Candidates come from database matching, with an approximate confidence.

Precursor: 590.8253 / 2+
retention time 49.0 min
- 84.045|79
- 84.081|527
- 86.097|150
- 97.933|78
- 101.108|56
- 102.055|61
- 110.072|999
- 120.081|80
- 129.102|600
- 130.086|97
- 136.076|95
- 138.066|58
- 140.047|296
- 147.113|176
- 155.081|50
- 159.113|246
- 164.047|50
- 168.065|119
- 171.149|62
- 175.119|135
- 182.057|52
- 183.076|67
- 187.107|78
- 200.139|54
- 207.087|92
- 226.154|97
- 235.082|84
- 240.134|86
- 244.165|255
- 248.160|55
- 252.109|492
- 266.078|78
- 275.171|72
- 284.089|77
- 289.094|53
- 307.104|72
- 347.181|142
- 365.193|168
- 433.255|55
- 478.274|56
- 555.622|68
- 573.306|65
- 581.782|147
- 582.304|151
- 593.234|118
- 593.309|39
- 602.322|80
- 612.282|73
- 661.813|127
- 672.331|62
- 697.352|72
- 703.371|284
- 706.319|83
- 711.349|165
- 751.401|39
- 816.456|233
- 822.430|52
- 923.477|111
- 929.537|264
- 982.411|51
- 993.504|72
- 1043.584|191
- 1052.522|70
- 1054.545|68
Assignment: HNLITSPATAR
Reliability: near certain, 99%
Next best: -
Mods: none
Molecular formula: C50H85N17O16
Monoisotopic mass: 1179.6360 Da
Mass error: +0.0 ppm
Explained intensity: 39%
From protein: Enhancer of mRNA-decapping protein 4 C-terminal domain-containing protein (NEMVEDRAFT_v1g220599, A7T0T8)
Residues: 450-460
Organism: Nematostella vectensis
Order not shown by the fragments: S6-A10
Peaks accounted for: imm L/I (86.097); imm H (110.072); y1 (175.119); b2-NH3 (235.082); b2 (252.109); b3-H2O (347.181); b3 (365.193); b4 (478.274); parent-NH3++ (582.304); y6 (602.322); y7 (703.371); y8 (816.456); y9 (929.537); y10 (1043.584)

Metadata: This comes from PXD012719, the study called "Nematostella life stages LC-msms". The biological source of the sample is Nematostella vectensis. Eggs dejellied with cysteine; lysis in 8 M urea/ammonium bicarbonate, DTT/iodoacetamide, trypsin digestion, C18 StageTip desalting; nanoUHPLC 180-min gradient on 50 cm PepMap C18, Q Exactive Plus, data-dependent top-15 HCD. The sample was digested using trypsin. The spectra were recorded with HCD fragmentation.